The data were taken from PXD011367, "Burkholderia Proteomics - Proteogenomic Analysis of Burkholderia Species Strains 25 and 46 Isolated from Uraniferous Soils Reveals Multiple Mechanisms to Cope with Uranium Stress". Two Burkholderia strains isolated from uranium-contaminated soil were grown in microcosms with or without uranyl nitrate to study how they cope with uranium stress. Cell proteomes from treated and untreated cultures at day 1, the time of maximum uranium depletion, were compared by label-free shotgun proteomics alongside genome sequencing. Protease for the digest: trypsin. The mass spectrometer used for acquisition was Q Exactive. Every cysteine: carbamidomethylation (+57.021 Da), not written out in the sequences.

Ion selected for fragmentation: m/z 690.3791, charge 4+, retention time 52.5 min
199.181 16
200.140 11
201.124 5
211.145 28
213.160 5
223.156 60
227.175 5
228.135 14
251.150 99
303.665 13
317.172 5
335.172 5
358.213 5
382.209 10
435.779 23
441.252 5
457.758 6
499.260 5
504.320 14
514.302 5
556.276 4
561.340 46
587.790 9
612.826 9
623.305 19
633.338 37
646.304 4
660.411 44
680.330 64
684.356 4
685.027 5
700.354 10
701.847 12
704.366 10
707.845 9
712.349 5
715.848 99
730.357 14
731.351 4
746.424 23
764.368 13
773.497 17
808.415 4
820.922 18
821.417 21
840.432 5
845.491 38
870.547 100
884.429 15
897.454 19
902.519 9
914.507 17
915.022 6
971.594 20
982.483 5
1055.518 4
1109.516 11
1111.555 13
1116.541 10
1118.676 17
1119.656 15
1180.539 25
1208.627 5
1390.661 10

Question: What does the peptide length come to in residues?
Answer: 26 residues.

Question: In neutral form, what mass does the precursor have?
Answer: The m/z less the proton mass (1.00728), all multiplied by 4, is 2757.487 Da.

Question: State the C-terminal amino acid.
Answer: Lysine (K)

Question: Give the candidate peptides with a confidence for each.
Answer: HLPEM[+15.9949]AAHTGLANAPIFTPIVGPFLK
Assignment confidence: very high, 99%

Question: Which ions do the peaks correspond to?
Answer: 870.547 -> y8; 715.848 -> b14 2+; 251.150 -> b2; 680.330 -> b13 2+; 223.156 -> a2; 561.340 -> y5; 660.411 -> y6; 211.145 -> int LP; 435.779 -> y8 2+; 821.417 -> b16 2+ 13C; 971.594 -> y9; 623.305 -> b12 2+; 820.922 -> b16 2+; 1118.676 -> y10; 773.497 -> y7; 504.320 -> y4; 764.368 -> b15 2+; 700.354 -> b20 3+; 587.790 -> b11 2+; 358.213 -> int PIF; 213.160 -> int IV